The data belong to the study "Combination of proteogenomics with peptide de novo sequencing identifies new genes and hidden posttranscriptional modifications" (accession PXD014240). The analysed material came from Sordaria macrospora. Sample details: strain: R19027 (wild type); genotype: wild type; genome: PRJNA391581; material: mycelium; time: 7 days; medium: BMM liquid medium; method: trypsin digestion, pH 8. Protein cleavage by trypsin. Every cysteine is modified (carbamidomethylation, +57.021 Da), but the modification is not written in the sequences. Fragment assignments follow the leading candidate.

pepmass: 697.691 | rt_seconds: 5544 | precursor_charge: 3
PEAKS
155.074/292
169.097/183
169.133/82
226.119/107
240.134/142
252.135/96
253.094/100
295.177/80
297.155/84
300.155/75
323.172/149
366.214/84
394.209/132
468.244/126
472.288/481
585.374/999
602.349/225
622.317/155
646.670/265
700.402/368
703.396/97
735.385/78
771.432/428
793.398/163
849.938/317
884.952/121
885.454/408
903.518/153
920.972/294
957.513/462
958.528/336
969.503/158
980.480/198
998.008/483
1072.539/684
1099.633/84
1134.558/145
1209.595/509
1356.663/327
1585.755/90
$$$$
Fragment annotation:
y5	585.37
y9	1072.54
y10	1209.60
y4	472.29
y8	957.51
y7	771.43
y6	700.40
y11	1356.66
internal PA	169.10
b7	622.32
b4	323.17
b11	1134.56
internal PAA	240.13
b5	394.21
internal PAALD	468.24
y15 2+	884.95
internal GPA	226.12
internal HD	253.09
b3	252.14
a5	366.21
internal GPAA	297.16
a4	295.18
y12 2+	735.39
internal ALD	300.16
Suggested sequence: PGPAALDIFHDWADLPISR
Chance of being right: 0.99
Modifications: none
Calculated mass: 2090.0585 Da
Explained intensity: 63%
Bond coverage: 12 of 18
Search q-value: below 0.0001
Observed mass: 2090.051 Da